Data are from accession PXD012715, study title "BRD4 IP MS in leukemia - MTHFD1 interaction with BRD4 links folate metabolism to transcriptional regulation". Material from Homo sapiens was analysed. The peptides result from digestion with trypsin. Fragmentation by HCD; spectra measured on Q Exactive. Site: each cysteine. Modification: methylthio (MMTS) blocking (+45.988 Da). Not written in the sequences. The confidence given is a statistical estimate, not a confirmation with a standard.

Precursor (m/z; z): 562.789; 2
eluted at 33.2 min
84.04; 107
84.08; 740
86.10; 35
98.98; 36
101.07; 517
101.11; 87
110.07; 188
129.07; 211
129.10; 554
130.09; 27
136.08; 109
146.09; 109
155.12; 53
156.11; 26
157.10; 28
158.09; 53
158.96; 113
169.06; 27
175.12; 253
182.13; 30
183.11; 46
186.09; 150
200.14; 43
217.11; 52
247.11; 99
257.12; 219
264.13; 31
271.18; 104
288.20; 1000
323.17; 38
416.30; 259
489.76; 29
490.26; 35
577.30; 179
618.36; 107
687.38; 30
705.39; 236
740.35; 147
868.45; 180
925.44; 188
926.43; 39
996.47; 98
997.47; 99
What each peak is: 175.12 (y1 +R); 288.20 (y2 +L); 490.26 (y4 +SD); 577.30 (y5 +S); 740.35 (y6 +Y); 925.44 (y8 +GQ); 996.47 (y9 +A); 200.14 (b2 +KA); 158.09 (y1-NH3); 271.18 (y2-NH3); 182.13 (b2-H2O); 183.11 (b2-NH3); 101.11 (a1); 257.12 (internal AGQ); 84.04 (immonium Q-NH3); 84.08 (immonium K-NH3); 86.10 (immonium L/I); 101.07 (immonium Q); 136.08 (immonium Y); 997.47 (y9 13C)
Proposed peptide: KAGQYSSDLR (0.99)
Calculated monoisotopic mass: 1123.5622 Da
Matched intensity: 61%
Backbone bonds with an ion: 7 of 9
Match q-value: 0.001
Precursor neutral mass: 1123.563 Da
Cleavage: one end was not made by the enzyme